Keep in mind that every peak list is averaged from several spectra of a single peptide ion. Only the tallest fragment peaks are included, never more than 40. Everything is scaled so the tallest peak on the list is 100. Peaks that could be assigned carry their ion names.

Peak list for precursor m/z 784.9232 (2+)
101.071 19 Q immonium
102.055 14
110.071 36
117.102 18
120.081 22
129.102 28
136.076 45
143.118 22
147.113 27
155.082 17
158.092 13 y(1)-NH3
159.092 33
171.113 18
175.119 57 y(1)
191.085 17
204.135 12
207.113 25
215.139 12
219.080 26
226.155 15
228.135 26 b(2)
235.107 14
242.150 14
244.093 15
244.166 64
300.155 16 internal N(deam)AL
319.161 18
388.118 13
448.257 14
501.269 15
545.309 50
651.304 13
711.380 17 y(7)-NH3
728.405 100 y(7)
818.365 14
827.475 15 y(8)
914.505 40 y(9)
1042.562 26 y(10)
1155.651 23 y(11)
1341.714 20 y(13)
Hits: {"VQN(deam)ALQSVPGVTQAR": "confident"}
PTMs: deamidation on N3; Intensity explained: 37%; From protein: Copper-exporting P-type ATPase (copA, Q59385); Protein positions: 117-131; Species: Escherichia coli

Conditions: The sample was prepared from Escherichia coli. Fragmentation method: HCD.